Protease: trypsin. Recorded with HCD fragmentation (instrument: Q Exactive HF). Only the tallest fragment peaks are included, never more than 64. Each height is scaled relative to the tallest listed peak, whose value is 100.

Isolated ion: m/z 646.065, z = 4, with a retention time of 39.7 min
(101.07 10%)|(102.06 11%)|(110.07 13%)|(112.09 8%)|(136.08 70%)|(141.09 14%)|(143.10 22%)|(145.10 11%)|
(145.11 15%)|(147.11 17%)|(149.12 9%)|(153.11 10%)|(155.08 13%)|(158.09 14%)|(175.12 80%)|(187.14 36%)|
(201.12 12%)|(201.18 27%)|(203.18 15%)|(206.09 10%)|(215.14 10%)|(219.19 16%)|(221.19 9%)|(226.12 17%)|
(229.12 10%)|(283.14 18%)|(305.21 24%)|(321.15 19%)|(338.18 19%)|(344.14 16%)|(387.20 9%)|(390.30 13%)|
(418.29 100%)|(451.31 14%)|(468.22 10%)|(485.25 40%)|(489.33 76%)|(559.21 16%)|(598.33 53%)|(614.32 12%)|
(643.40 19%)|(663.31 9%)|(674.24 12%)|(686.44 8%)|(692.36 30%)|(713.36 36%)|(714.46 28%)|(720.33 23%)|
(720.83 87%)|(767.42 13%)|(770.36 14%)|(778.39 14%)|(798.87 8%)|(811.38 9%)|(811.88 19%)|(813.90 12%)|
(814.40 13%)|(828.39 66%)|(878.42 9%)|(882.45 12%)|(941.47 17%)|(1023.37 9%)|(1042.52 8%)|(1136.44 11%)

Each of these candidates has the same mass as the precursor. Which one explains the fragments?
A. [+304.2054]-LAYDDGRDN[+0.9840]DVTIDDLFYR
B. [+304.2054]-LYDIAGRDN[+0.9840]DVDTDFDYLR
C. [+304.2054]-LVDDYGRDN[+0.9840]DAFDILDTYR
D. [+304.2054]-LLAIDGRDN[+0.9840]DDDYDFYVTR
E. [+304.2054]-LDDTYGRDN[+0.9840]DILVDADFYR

Choice A, [+304.2054]-LAYDDGRDN[+0.9840]DVTIDDLFYR. Matched b and y ions by option: 15 for A, 4 for B, 5 for C, 2 for D and 4 for E.

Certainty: highly likely
Assignments:
112.09	immonium R-NH3
136.08	immonium Y
158.09	y1-NH3
175.12	y1
187.14	int(TI-CO)
201.12	int(VT)
215.14	int(TI)
229.12	int(ID)
321.15	y2-NH3
338.18	y2
344.14	int(IDD)
390.30	a1
418.29	b1
468.22	y3-NH3
485.25	y3
489.33	b2
598.33	y4
663.31	b9^2
713.36	y5
720.83	b10^2
767.42	b4
770.36	b11^2
811.88	b12-H2O^2
828.39	y6
882.45	b5
941.47	y7
1042.52	y8